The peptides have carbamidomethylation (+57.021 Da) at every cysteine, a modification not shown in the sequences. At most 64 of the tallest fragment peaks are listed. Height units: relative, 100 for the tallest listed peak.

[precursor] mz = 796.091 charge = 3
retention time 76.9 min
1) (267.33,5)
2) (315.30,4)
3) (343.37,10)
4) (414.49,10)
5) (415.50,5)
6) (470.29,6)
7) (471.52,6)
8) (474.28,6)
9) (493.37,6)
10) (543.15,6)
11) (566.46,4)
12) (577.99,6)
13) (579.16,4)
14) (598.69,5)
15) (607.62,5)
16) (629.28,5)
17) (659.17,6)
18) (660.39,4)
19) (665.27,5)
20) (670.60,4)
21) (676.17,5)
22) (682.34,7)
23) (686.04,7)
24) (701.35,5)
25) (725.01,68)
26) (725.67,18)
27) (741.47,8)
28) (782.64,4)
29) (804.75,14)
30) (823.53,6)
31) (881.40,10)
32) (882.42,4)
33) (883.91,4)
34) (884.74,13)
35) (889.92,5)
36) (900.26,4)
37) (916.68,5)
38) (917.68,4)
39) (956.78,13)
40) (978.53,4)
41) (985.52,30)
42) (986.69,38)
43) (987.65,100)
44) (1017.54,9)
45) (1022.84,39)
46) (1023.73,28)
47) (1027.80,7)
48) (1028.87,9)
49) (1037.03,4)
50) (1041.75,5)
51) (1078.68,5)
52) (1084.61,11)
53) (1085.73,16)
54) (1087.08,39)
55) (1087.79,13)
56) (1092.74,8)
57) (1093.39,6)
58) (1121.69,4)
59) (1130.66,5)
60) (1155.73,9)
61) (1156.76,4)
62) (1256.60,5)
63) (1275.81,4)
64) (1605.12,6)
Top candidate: TIKAPDDLYLTAVTSDLVHEGK
Probability: 0.99
PTMs: none
Bonds covered: 13 of 21
Peak identities: 470.29: y4, 884.74: y8, 985.52: y9 +T, 1084.61: y10 +V, 1155.73: y11 +A, 1256.60: y12 +T, 823.53: y15²⁺ +LYL, 881.40: y16²⁺ +D, 986.69: y18²⁺ +PD, 1022.84: y19²⁺ +A, 725.01: y20³⁺ +K, 343.37: b3 +TIK, 414.49: b4 +A, 741.47: b7 +PDD, 1017.54: b9 +LY, 1130.66: b10 +L, 1027.80: b19²⁺, 1156.76: y11 iso1

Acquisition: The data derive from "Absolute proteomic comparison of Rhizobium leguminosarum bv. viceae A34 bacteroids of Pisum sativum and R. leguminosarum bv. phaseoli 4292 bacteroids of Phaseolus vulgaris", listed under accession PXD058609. Bacteroid proteomes of near isogenic Rhizobium leguminosarum strains were compared between pea nodules (bv. viciae A34) and common bean nodules (bv. phaseoli 4292). Absolute protein abundance was measured with a Hi3 spike-in standard, using three biological replicates each run three times. Digestion was done with trypsin. MS/MS on LTQ Orbitrap, fragmentation by CID. Fragment tolerance: 0.5 m/z.